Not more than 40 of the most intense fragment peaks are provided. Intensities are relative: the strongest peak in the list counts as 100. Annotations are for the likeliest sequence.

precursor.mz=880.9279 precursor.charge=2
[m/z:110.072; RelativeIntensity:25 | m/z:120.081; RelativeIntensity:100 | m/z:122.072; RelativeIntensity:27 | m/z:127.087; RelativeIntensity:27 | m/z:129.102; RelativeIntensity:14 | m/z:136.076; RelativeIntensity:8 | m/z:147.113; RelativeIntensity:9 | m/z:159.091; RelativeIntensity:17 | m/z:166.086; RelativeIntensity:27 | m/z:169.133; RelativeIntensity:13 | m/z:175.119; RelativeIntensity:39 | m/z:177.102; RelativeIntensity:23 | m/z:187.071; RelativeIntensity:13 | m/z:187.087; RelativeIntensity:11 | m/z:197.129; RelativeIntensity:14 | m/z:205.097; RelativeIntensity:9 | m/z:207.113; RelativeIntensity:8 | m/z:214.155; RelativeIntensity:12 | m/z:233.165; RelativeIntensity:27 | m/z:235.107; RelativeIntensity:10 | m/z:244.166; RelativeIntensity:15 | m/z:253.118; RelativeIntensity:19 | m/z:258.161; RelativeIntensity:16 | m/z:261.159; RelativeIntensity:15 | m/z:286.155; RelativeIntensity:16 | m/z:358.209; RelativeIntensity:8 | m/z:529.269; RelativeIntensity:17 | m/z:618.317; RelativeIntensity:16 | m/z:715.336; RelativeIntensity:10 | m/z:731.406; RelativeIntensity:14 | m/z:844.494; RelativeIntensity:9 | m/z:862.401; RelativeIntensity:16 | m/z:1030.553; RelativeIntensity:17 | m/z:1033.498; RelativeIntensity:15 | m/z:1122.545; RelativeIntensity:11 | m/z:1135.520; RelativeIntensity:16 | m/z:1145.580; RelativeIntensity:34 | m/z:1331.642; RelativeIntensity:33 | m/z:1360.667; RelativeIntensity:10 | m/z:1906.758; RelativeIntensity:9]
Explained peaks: 175.119 y1; 618.317 y5; 731.406 y6; 844.494 y7; 1030.553 y9; 1145.580 y10; 1360.667 y12; 286.155 b2; 258.161 a2; 159.091 immonium W
Sequence: VWDSQN(+0.98)GEILTNIDR (50%) / VWDSQN(+0.98)GEIITNIDR (50%)
I/L variants: identical fragment masses.

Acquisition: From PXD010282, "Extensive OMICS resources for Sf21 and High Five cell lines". The study's record names Spodoptera frugiperda and Trichoplusia ni. Sample conditions: strain: Sf21; material: cells; extract: tryptic peptides, high pH reversed-phase prefractionated; method: MaxQuant Andromeda peak list, HCD FTMS. Protease: trypsin. Multiply charged fragments may be listed at their singly charged m/z, since the data were charge-deconvoluted.